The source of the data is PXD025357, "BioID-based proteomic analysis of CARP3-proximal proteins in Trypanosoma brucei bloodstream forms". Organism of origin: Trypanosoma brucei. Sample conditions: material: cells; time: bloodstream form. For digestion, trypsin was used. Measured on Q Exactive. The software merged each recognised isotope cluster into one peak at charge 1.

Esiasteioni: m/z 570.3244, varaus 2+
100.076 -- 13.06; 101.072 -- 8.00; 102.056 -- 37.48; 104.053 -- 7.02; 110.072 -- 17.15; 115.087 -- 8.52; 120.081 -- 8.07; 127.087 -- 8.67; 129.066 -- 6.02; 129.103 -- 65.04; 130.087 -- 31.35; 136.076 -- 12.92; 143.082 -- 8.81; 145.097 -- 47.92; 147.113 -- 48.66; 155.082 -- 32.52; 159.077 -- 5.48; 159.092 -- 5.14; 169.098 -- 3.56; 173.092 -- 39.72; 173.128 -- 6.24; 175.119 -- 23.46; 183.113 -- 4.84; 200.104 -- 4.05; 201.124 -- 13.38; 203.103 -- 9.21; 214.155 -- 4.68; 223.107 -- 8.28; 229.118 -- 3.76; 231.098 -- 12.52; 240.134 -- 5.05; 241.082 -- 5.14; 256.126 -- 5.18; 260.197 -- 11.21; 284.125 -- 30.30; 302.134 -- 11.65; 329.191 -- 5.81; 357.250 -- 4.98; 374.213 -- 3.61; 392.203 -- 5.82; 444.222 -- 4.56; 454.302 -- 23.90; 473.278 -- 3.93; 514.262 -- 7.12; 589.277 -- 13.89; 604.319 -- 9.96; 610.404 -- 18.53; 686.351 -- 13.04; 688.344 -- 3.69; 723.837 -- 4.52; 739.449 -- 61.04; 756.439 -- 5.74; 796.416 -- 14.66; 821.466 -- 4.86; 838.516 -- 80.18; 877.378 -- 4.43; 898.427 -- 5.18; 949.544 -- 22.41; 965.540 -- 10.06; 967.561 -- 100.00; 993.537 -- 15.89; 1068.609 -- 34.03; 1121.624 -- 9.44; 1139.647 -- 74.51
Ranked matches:
#1 ATEVERPPLK (confidence 0.99)
Modified residues: none; Elemental formula: C50H86N14O16; Calculated mass: 1138.6346 Da; Precursor mass error: -0.3 ppm; Intensity explained: 76%; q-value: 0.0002; Precursor neutral mass: 1138.634 Da
Assignments:
y1 147.113
y2 260.197
y3 357.250
y4 454.302
y5 610.404
y6 739.449
y7 838.516
y8 967.561
y9 1068.609
b2 173.092
b3 302.134
b6 686.351
b7 2+ 392.203
b9 993.537
y1-H2O 129.103
y1-NH3 130.087
y8-H2O 949.544
b2-H2O 155.082
b3-H2O 284.125
a2 145.097
a9 965.540
precursor 1139.647
int(EV-CO) 201.124
int(TE-CO) 203.103
int(EV) 229.118
int(TE) 231.098
int(EVER) 514.262
imm(E) 102.056